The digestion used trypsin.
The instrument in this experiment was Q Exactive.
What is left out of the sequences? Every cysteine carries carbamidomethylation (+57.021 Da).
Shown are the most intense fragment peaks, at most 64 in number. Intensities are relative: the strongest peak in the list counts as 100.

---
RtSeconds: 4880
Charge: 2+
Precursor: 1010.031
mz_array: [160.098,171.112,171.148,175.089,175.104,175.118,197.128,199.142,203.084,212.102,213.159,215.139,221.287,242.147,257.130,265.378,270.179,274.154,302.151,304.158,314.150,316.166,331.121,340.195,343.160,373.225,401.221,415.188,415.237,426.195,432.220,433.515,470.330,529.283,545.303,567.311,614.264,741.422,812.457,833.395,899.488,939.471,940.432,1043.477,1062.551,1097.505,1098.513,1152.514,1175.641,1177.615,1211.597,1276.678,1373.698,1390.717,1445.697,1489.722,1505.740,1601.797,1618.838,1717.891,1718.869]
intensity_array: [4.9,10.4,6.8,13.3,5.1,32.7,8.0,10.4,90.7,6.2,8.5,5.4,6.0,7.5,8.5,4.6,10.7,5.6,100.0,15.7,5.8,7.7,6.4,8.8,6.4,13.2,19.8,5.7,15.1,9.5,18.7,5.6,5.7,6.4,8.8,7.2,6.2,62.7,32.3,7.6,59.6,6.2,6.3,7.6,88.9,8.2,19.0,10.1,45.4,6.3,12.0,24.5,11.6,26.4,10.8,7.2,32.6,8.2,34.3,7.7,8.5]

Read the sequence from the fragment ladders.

Precursor record: m/z 1010.031 | charge 2+ | neutral mass 2018.047 Da.

For the y series, read from the C-terminus and start from water plus a proton (19.018):
y1 175.118: +156.100 = R
y2 304.158: +129.040 = E
y3 432.220: +128.062 = Q
y4 545.303: +113.083 = L/I
y6 741.422: +196.119 = a gap that fits P + V (order open)
y7 812.457: +71.035 = A
y8 899.488: +87.031 = S
y9 1062.551: +163.063 = Y
y10 1175.641: +113.090 = L/I
y11 1276.678: +101.037 = T
y12 1390.717: +114.039 = N
y13 1505.740: +115.023 = D
y14 1618.838: +113.098 = L/I
y15 1717.891: +99.053 = V
Delta mass, final y ion to intact peptide (MH+): 301.16 = an open gap

b ladder from the N-terminus, baseline proton = 1.007:
b2 203.084: +202.077 = a gap that fits A + M, or D + S, or T + T (order open)
b3 302.151: +99.067 = V
b4 401.221: +99.070 = V

From these steps alone: {202.077}VVLDNTLYSA{196.119}LQER. Read L as L or I.

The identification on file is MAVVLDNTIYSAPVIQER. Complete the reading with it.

Gap 202.077 -> MA (202.078)
Gap 196.119 -> PV (196.121)
The whole peptide comes to 2018.051 Da, against 2018.047 measured.

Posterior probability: 99%
Ion assignments:
- 175.118: y1
- 304.158: y2
- 432.220: y3
- 545.303: y4
- 741.422: y6
- 812.457: y7
- 899.488: y8
- 1062.551: y9
- 1175.641: y10
- 1276.678: y11
- 1390.717: y12
- 1505.740: y13
- 1618.838: y14
- 1717.891: y15
- 203.084: b2
- 302.151: b3
- 401.221: b4
- 415.188: y3-NH3
- 1373.698: y12-NH3
- 1601.797: y14-NH3
- 175.089: a2
- 274.154: a3
- 373.225: a4
- 171.112: int(AV)
- 171.148: int(VV-CO)
- 197.128: int(PV)
- 199.142: int(VV)
- 213.159: int(VL)
- 215.139: int(TI)
- 242.147: int(IQ)
- 270.179: int(AVV)
- 331.121: int(DNT)
- 343.160: int(LDN)
- 567.311: int(PVIQE)